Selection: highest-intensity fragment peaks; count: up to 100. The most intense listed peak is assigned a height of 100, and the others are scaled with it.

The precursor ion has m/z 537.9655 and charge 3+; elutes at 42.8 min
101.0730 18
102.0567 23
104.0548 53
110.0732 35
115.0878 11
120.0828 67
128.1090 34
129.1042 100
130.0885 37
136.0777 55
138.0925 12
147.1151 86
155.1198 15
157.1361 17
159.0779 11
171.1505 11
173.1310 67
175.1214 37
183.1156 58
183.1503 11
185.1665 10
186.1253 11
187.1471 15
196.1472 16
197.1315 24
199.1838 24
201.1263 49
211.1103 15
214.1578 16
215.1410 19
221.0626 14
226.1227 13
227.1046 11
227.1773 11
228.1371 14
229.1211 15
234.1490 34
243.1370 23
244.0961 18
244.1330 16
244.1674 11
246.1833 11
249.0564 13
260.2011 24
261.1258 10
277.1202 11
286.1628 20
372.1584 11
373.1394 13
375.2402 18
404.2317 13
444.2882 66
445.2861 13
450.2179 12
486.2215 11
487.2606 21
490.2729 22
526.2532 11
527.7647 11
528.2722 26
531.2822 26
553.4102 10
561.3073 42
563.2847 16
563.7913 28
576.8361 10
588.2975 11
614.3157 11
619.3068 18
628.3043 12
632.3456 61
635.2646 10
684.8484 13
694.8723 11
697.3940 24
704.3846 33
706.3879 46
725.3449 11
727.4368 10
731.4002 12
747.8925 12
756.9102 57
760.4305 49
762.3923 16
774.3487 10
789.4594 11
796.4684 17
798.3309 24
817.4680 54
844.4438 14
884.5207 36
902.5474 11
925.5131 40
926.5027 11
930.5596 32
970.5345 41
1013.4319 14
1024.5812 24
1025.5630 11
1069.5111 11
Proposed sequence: VTGSDKVEVN[-17.0265]GVPLSK (70%); or another sequence or form (30%)
Peak identities: y1 147.1151; y2 234.1490; y4 444.2882; y7 697.3940; y8 796.4684; y9 925.5131; y10 1024.5812; y14 2+ 706.3879; y15 2+ 756.9102; b2 201.1263; y1-H2O 129.1042; y1-NH3 130.0885; b2-H2O 183.1156; a2 173.1310; imm(E) 102.0567

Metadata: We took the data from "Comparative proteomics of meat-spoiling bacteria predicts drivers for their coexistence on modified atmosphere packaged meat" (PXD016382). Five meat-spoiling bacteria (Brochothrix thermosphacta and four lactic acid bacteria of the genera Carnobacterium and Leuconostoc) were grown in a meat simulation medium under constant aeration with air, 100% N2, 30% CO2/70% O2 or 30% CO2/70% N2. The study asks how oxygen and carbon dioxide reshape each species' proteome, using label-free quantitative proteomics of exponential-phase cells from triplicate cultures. Digested with trypsin. Instrument: Q Exactive HF-X; fragmentation: HCD.